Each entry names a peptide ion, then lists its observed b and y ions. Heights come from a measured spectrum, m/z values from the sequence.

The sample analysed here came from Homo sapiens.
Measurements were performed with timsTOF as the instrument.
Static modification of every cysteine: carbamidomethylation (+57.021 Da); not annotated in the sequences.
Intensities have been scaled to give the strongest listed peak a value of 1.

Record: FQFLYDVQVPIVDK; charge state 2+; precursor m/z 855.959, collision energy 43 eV
571.345 [1.000] "y(5)"
276.134 [0.772] "b(2)"
897.540 [0.444] "y(8)"
423.203 [0.402] "b(3)"
1175.631 [0.367] "y(10)"
1012.567 [0.317] "y(9)"
536.287 [0.262] "b(4)"
670.413 [0.259] "y(6)"
1435.783 [0.247] "y(12)"
814.377 [0.243] "b(6)"
913.445 [0.224] "b(7)"
1140.572 [0.212] "b(9)"
1041.504 [0.201] "b(8)"
798.472 [0.170] "y(7)"
699.350 [0.162] "b(5)"
361.208 [0.131] "y(3)"
1288.715 [0.046] "y(11)"
262.140 [0.035] "y(2)"

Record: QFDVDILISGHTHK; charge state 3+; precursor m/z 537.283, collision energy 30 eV
390.212 [1.000] "y(7)²⁺"
333.670 [0.618] "y(6)²⁺"
666.332 [0.588] "y(6)"
490.230 [0.540] "b(4)"
284.172 [0.527] "y(2)"
613.314 [0.491] "b(11)²⁺"
605.257 [0.479] "b(5)"
385.219 [0.473] "y(3)"
503.296 [0.418] "y(9)²⁺"
579.300 [0.406] "y(5)"
667.857 [0.394] "y(12)²⁺"
522.278 [0.388] "y(4)"
892.500 [0.388] "y(8)"
779.416 [0.327] "y(7)"
391.161 [0.291] "b(3)"
610.343 [0.291] "y(11)²⁺"
718.341 [0.212] "b(6)"
1005.584 [0.133] "y(9)"
1120.611 [0.067] "y(10)"

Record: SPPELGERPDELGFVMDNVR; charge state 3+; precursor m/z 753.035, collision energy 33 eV
411.187 [1.000] "b(4)"
590.295 [0.851] "y(10)²⁺"
762.870 [0.793] "b(14)²⁺"
923.959 [0.686] "y(16)²⁺"
524.271 [0.669] "b(5)"
503.257 [0.620] "y(4)"
935.438 [0.611] "b(17)²⁺"
604.283 [0.587] "b(11)²⁺"
1037.007 [0.512] "y(18)²⁺"
733.366 [0.364] "y(6)"
937.456 [0.339] "y(8)"
634.298 [0.289] "y(5)"
388.230 [0.281] "y(3)"
581.293 [0.083] "b(6)"

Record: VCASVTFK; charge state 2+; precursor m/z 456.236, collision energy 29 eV
652.366 [1.000] "y(6)"
812.397 [0.882] "y(7)"
581.329 [0.517] "y(5)"
395.229 [0.420] "y(3)"
294.181 [0.275] "y(2)"
494.297 [0.270] "y(4)"
418.175 [0.226] "b(4)"
260.106 [0.136] "b(2)"
331.143 [0.113] "b(3)"

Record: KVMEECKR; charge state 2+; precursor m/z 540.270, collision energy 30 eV
951.439 [1.000] "y(7)"
905.422 [0.848] "b(7)"
592.287 [0.824] "y(4)"
852.370 [0.776] "y(6)"
721.330 [0.648] "y(5)"
303.214 [0.608] "y(2)"
463.245 [0.528] "y(3)"

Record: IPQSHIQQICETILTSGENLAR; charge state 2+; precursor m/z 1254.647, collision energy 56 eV
847.427 [1.000] "y(8)"
746.379 [0.729] "y(7)"
676.378 [0.672] "b(6)"
359.240 [0.615] "y(3)"
1045.579 [0.229] "b(9)"
932.495 [0.197] "b(8)"
563.294 [0.148] "b(5)"
804.436 [0.074] "b(7)"

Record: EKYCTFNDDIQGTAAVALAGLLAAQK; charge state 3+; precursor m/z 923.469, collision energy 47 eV
1173.452 [1.000] "b(9)"
771.472 [0.703] "y(8)"
786.835 [0.594] "b(13)²⁺"
1054.662 [0.547] "y(11)"
478.300 [0.531] "y(10)²⁺"
884.556 [0.492] "y(9)"
829.355 [0.477] "b(6)"
346.208 [0.469] "y(3)"
700.435 [0.469] "y(7)"
955.594 [0.391] "y(10)"
417.246 [0.227] "y(4)"
1125.699 [0.211] "y(12)"
682.286 [0.195] "b(5)"

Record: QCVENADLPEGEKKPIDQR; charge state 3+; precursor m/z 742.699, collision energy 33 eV
648.849 [1.000] "y(11)²⁺"
919.966 [0.990] "y(16)²⁺"
762.904 [0.746] "y(13)²⁺"
314.674 [0.451] "y(5)²⁺"
798.423 [0.440] "y(14)²⁺"
930.399 [0.425] "b(8)"
969.500 [0.420] "y(17)²⁺"
535.801 [0.404] "y(9)²⁺"
702.288 [0.399] "b(6)"
855.444 [0.399] "y(15)²⁺"
303.178 [0.394] "y(2)"
962.459 [0.389] "b(17)²⁺"
1070.595 [0.352] "y(9)"
628.341 [0.337] "y(5)"
289.096 [0.326] "b(2)"
799.878 [0.326] "b(14)²⁺"
817.315 [0.321] "b(7)"
388.165 [0.295] "b(3)"
418.204 [0.295] "y(3)"
884.531 [0.275] "y(7)"
631.250 [0.264] "b(5)"
1026.489 [0.259] "b(18)²⁺"
517.208 [0.244] "b(4)"
1049.515 [0.238] "y(18)²⁺"
1027.451 [0.223] "b(9)"
756.436 [0.114] "y(6)"
705.391 [0.098] "y(12)²⁺"

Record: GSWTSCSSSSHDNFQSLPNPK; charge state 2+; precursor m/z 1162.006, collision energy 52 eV
783.436 [1.000] "y(7)"
244.166 [0.939] "y(2)"
455.261 [0.803] "y(4)"
655.377 [0.803] "y(6)"
766.282 [0.439] "b(7)"

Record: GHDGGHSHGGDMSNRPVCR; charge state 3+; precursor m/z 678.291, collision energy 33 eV
510.247 [1.000] "y(8)²⁺"
919.892 [0.527] "y(17)²⁺"
805.357 [0.489] "y(14)²⁺"
862.379 [0.446] "y(16)²⁺"
424.158 [0.362] "b(5)"
624.782 [0.315] "y(11)²⁺"
693.312 [0.315] "y(12)²⁺"
195.088 [0.238] "b(2)"
736.828 [0.238] "y(13)²⁺"
833.868 [0.227] "y(15)²⁺"
1019.487 [0.204] "y(8)"
1014.377 [0.200] "b(11)"
561.216 [0.196] "b(6)"
929.876 [0.161] "b(18)²⁺"

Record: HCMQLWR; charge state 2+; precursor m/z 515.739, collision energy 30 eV
893.412 [1.000] "y(6)"
733.381 [0.311] "y(5)"
298.097 [0.298] "b(2)"
557.196 [0.298] "b(4)"
602.341 [0.260] "y(4)"
670.280 [0.247] "b(5)"
429.137 [0.217] "b(3)"